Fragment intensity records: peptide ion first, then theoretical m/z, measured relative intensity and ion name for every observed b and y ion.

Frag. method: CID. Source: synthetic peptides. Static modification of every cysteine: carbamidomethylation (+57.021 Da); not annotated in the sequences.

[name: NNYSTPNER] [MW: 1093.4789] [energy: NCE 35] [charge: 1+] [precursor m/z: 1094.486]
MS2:
m/z: 515.257; Int: 999 [y4]
m/z: 866.400; Int: 799 [y7]
m/z: 980.443; Int: 509 [y8]
m/z: 616.305; Int: 363 [y5]
m/z: 703.337; Int: 254 [y6]
m/z: 392.156; Int: 164 [b3]
m/z: 677.289; Int: 73 [b6]
m/z: 920.374; Int: 73 [b8]
m/z: 479.188; Int: 36 [b4]
m/z: 791.332; Int: 36 [b7]

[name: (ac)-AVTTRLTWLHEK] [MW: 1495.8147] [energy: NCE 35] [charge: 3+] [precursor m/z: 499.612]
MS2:
m/z: 642.857; Int: 999 [y10++]
m/z: 692.391; Int: 310 [y11++]
m/z: 592.333; Int: 220 [y9++]
m/z: 712.378; Int: 60 [y5]
m/z: 213.123; Int: 40 [b2]
m/z: 684.404; Int: 40 [b6]
m/z: 356.692; Int: 30 [y5++]
m/z: 393.229; Int: 30 [b7++]
m/z: 413.214; Int: 30 [y3]
m/z: 415.219; Int: 30 [b4]
m/z: 526.298; Int: 30 [y4]
m/z: 541.809; Int: 30 [y8++]
m/z: 611.341; Int: 30 [b10++]
m/z: 675.862; Int: 30 [b11++]
m/z: 314.171; Int: 20 [b3]
m/z: 571.320; Int: 20 [b5]
m/z: 785.452; Int: 20 [b7]
m/z: 813.425; Int: 20 [y6]
m/z: 276.155; Int: 10 [y2]
m/z: 286.164; Int: 10 [b5++]
m/z: 407.216; Int: 10 [y6++]
m/z: 463.758; Int: 10 [y7++]
m/z: 486.269; Int: 10 [b8++]

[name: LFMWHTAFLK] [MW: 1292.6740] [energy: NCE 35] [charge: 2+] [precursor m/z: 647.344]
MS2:
m/z: 517.749; Int: 999 [b8++]
m/z: 902.488; Int: 688 [y7]
m/z: 1033.529; Int: 594 [y8]
m/z: 716.409; Int: 567 [y6]
m/z: 1034.492; Int: 472 [b8]
m/z: 590.802; Int: 391 [y9++]
m/z: 579.350; Int: 324 [y5]
m/z: 261.160; Int: 297 [b2]
m/z: 1147.576; Int: 297 [b9]
m/z: 574.292; Int: 203 [b9++]
m/z: 715.338; Int: 149 [b5]
m/z: 887.423; Int: 149 [b7]
m/z: 478.302; Int: 135 [y4]
m/z: 392.200; Int: 122 [b3]
m/z: 407.265; Int: 95 [y3]
m/z: 260.197; Int: 67 [y2]
m/z: 358.708; Int: 67 [y6++]
m/z: 451.748; Int: 67 [y7++]
m/z: 578.280; Int: 67 [b4]
m/z: 816.386; Int: 67 [b6]
m/z: 408.697; Int: 40 [b6++]
m/z: 444.215; Int: 40 [b7++]
m/z: 290.179; Int: 27 [y5++]
m/z: 358.173; Int: 27 [b5++]
m/z: 1180.597; Int: 27 [y9]

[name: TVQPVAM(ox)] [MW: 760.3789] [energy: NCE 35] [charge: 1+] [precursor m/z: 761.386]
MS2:
m/z: 433.212; Int: 999 [y4]
m/z: 596.340; Int: 380 [b6]
m/z: 561.270; Int: 250 [y5]
m/z: 525.303; Int: 130 [b5]
m/z: 237.090; Int: 50 [y2]
m/z: 329.182; Int: 20 [b3]
m/z: 336.159; Int: 20 [y3]

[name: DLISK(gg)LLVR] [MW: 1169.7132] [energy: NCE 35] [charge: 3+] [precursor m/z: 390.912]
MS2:
m/z: 471.808; Int: 999 [y7++]
m/z: 415.266; Int: 539 [y6++]
m/z: 274.187; Int: 330 [y2]
m/z: 229.118; Int: 310 [b2]
m/z: 449.274; Int: 230 [b7++]
m/z: 371.750; Int: 200 [y5++]
m/z: 342.202; Int: 170 [b3]
m/z: 500.355; Int: 160 [y4]
m/z: 175.119; Int: 150 [y1]
m/z: 336.190; Int: 90 [b5++]
m/z: 528.350; Int: 60 [y8++]
m/z: 784.456; Int: 60 [b6]
m/z: 387.271; Int: 50 [y3]
m/z: 671.372; Int: 40 [b5]
m/z: 194.139; Int: 30 [y3++]
m/z: 250.681; Int: 30 [y4++]
m/z: 429.234; Int: 30 [b4]
m/z: 498.808; Int: 20 [b8++]

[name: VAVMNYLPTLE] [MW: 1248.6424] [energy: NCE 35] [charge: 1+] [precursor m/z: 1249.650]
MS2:
m/z: 1102.597; Int: 999 [b10]
m/z: 791.412; Int: 835 [b7]
m/z: 459.245; Int: 246 [y4]
m/z: 572.329; Int: 205 [y5]
m/z: 989.512; Int: 178 [b9]
m/z: 678.328; Int: 82 [b6]
m/z: 1079.544; Int: 82 [y9]
m/z: 849.435; Int: 68 [y7]
m/z: 980.476; Int: 68 [y8]
m/z: 735.392; Int: 55 [y6]
m/z: 888.465; Int: 27 [b8]

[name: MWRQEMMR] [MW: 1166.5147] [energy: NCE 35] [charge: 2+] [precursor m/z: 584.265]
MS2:
m/z: 566.242; Int: 999 [y4]
m/z: 731.329; Int: 430 [b5]
m/z: 437.200; Int: 410 [y3]
m/z: 993.410; Int: 360 [b7]
m/z: 694.301; Int: 280 [y5]
m/z: 862.370; Int: 190 [b6]
m/z: 474.228; Int: 130 [b3]
m/z: 175.119; Int: 100 [y1]
m/z: 318.127; Int: 90 [b2]
m/z: 518.744; Int: 90 [y7++]
m/z: 425.705; Int: 70 [y6++]
m/z: 306.159; Int: 40 [y2]
m/z: 431.689; Int: 40 [b6++]
m/z: 602.287; Int: 40 [b4]
m/z: 301.647; Int: 20 [b4++]
m/z: 347.654; Int: 20 [y5++]
m/z: 497.209; Int: 20 [b7++]
m/z: 366.168; Int: 10 [b5++]
m/z: 850.402; Int: 10 [y6]

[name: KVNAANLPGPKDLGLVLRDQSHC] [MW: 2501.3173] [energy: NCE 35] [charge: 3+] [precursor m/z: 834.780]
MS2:
m/z: 896.462; Int: 999 [y16++]
m/z: 986.571; Int: 420 [b19++]
m/z: 1138.084; Int: 330 [y21++]
m/z: 1162.645; Int: 280 [b22++]
m/z: 953.004; Int: 270 [y17++]
m/z: 1045.544; Int: 240 [y19++]
m/z: 649.338; Int: 230 [y11++]
m/z: 1187.618; Int: 220 [y22++]
m/z: 802.326; Int: 190 [y6]
m/z: 711.415; Int: 180 [b7]
m/z: 819.425; Int: 170 [y14++]
m/z: 1050.600; Int: 160 [b20++]
m/z: 770.899; Int: 150 [y13++]
m/z: 1081.063; Int: 150 [y20++]
m/z: 915.410; Int: 140 [y7]
m/z: 1010.026; Int: 140 [y18++]
m/z: 794.464; Int: 130 [b16++]
m/z: 1184.584; Int: 120 [y10]
m/z: 1094.116; Int: 100 [b21++]
m/z: 1205.664; Int: 100 [b12]
m/z: 688.388; Int: 90 [b14++]
m/z: 744.930; Int: 90 [b15++]
m/z: 808.468; Int: 90 [b8]
m/z: 1014.479; Int: 90 [y8]
m/z: 484.288; Int: 80 [b5]
m/z: 929.057; Int: 80 [b18++]
m/z: 403.139; Int: 70 [y3]
m/z: 1297.668; Int: 70 [y11]
m/z: 531.198; Int: 50 [y4]
m/z: 603.336; Int: 50 [b12++]
m/z: 646.225; Int: 50 [y5]
m/z: 706.851; Int: 50 [y12++]
m/z: 1127.563; Int: 50 [y9]
m/z: 316.107; Int: 40 [y2]
m/z: 413.251; Int: 40 [b4]
m/z: 598.331; Int: 40 [b6]
m/z: 659.878; Int: 40 [b13++]
m/z: 847.936; Int: 40 [y15++]
m/z: 1090.637; Int: 40 [b11]
m/z: 342.214; Int: 30 [b3]
m/z: 404.737; Int: 30 [b8++]
m/z: 545.822; Int: 30 [b11++]
m/z: 564.285; Int: 30 [y9++]
m/z: 592.796; Int: 30 [y10++]
m/z: 851.007; Int: 30 [b17++]
m/z: 865.489; Int: 30 [b9]
m/z: 1412.695; Int: 30 [y12]
m/z: 356.211; Int: 20 [b7++]
m/z: 481.775; Int: 20 [b10++]
m/z: 962.542; Int: 20 [b10]
m/z: 1375.769; Int: 20 [b14]
m/z: 1488.853; Int: 20 [b15]
m/z: 1791.917; Int: 20 [y16]
m/z: 266.103; Int: 10 [y4++]
m/z: 401.667; Int: 10 [y6++]
m/z: 433.248; Int: 10 [b9++]
m/z: 458.209; Int: 10 [y7++]
m/z: 507.743; Int: 10 [y8++]

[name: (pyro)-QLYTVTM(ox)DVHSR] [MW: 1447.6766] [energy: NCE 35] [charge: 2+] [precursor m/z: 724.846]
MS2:
m/z: 861.388; Int: 999 [y7]
m/z: 613.305; Int: 390 [y5]
m/z: 399.210; Int: 260 [y3]
m/z: 489.234; Int: 260 [b4]
m/z: 760.341; Int: 230 [y6]
m/z: 960.457; Int: 200 [y8]
m/z: 498.278; Int: 170 [y4]
m/z: 1187.540; Int: 160 [b10]
m/z: 689.350; Int: 130 [b6]
m/z: 262.151; Int: 110 [y2]
m/z: 431.198; Int: 90 [y7++]
m/z: 480.732; Int: 80 [y8++]
m/z: 588.303; Int: 70 [b5]
m/z: 388.187; Int: 50 [b3]
m/z: 1061.504; Int: 50 [y9]
m/z: 1274.572; Int: 30 [b11]
m/z: 951.413; Int: 20 [b8]
m/z: 836.386; Int: 10 [b7]
m/z: 1050.481; Int: 10 [b9]

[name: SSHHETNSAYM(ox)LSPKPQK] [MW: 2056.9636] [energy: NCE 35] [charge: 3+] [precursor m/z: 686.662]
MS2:
m/z: 873.928; Int: 999 [y15++]
m/z: 631.249; Int: 750 [b11++]
m/z: 597.372; Int: 479 [y5]
m/z: 805.398; Int: 354 [y14++]
m/z: 557.731; Int: 312 [b10++]
m/z: 797.488; Int: 292 [y7]
m/z: 956.436; Int: 292 [b17++]
m/z: 633.332; Int: 250 [y11++]
m/z: 372.224; Int: 208 [y3]
m/z: 554.297; Int: 208 [y9++]
m/z: 731.307; Int: 208 [b13++]
m/z: 944.523; Int: 187 [y8]
m/z: 476.199; Int: 146 [b9++]
m/z: 951.391; Int: 146 [b9]
m/z: 740.877; Int: 125 [y13++]
m/z: 1114.455; Int: 125 [b10]
m/z: 500.319; Int: 104 [y4]
m/z: 578.232; Int: 104 [b5]
m/z: 679.279; Int: 104 [b6]
m/z: 440.681; Int: 83 [b8++]
m/z: 472.765; Int: 83 [y8++]
m/z: 779.833; Int: 83 [b14++]
m/z: 793.322; Int: 83 [b7]
m/z: 843.881; Int: 83 [b15++]
m/z: 880.354; Int: 83 [b8]
m/z: 312.130; Int: 62 [b3]
m/z: 449.189; Int: 62 [b4]
m/z: 589.816; Int: 62 [y10++]
m/z: 942.457; Int: 62 [y16++]
m/z: 1107.587; Int: 62 [y9]
m/z: 275.171; Int: 42 [y2]
m/z: 342.706; Int: 42 [y6++]
m/z: 690.353; Int: 42 [y12++]
m/z: 1261.490; Int: 42 [b11]
m/z: 1374.574; Int: 42 [b12]
m/z: 1461.606; Int: 42 [b13]
m/z: 397.165; Int: 21 [b7++]

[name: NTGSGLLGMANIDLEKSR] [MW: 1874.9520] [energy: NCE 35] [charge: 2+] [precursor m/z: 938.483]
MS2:
m/z: 1233.626; Int: 999 [y11]
m/z: 1045.564; Int: 420 [y9]
m/z: 1346.710; Int: 420 [y12]
m/z: 831.403; Int: 390 [b9]
m/z: 632.373; Int: 320 [y5]
m/z: 974.527; Int: 270 [y8]
m/z: 747.400; Int: 210 [y6]
m/z: 1176.604; Int: 200 [y10]
m/z: 881.462; Int: 180 [y17++]
m/z: 860.484; Int: 120 [y7]
m/z: 390.246; Int: 110 [y3]
m/z: 758.911; Int: 100 [y14++]
m/z: 1244.594; Int: 100 [b13]
m/z: 902.440; Int: 90 [b10]
m/z: 802.427; Int: 80 [y15++]
m/z: 617.316; Int: 70 [y11++]
m/z: 643.341; Int: 60 [b7]
m/z: 1129.567; Int: 60 [b12]
m/z: 519.289; Int: 50 [y4]
m/z: 673.858; Int: 50 [y12++]
m/z: 730.401; Int: 40 [y13++]
m/z: 1516.815; Int: 40 [y14]
m/z: 530.257; Int: 30 [b6]
m/z: 700.362; Int: 30 [b8]
m/z: 1459.794; Int: 30 [y13]
m/z: 1486.721; Int: 30 [b15]
m/z: 1016.483; Int: 20 [b11]
m/z: 1603.847; Int: 20 [y15]
m/z: 1614.816; Int: 20 [b16]
m/z: 1660.869; Int: 20 [y16]
m/z: 1701.848; Int: 20 [b17]
m/z: 360.151; Int: 10 [b4]
m/z: 523.285; Int: 10 [y9++]
m/z: 807.911; Int: 10 [b16++]
m/z: 1357.678; Int: 10 [b14]

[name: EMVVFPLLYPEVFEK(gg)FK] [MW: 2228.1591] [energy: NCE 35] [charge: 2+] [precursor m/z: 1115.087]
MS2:
m/z: 1623.878; Int: 999 [y12]
m/z: 1300.657; Int: 859 [y9]
m/z: 1137.594; Int: 739 [y8]
m/z: 885.977; Int: 490 [y13++]
m/z: 812.430; Int: 340 [y5]
m/z: 1092.580; Int: 300 [b9]
m/z: 929.516; Int: 230 [b8]
m/z: 1413.741; Int: 200 [y10]
m/z: 1770.947; Int: 160 [y13]
m/z: 935.511; Int: 140 [y14++]
m/z: 606.296; Int: 130 [b5]
m/z: 968.500; Int: 100 [b15++]
m/z: 459.227; Int: 70 [b4]
m/z: 911.499; Int: 70 [y6]
m/z: 1040.541; Int: 60 [y7]
m/z: 1526.825; Int: 60 [y11]
m/z: 816.432; Int: 50 [b7]
m/z: 985.045; Int: 50 [y15++]
m/z: 360.159; Int: 40 [b3]
m/z: 665.362; Int: 40 [y4]
m/z: 1050.566; Int: 40 [y16++]
m/z: 536.319; Int: 30 [y3]
m/z: 703.348; Int: 30 [b6]
m/z: 569.301; Int: 20 [y8++]
m/z: 707.374; Int: 20 [y10++]
m/z: 1417.744; Int: 20 [b12]
m/z: 1870.015; Int: 20 [y14]
m/z: 1564.812; Int: 10 [b13]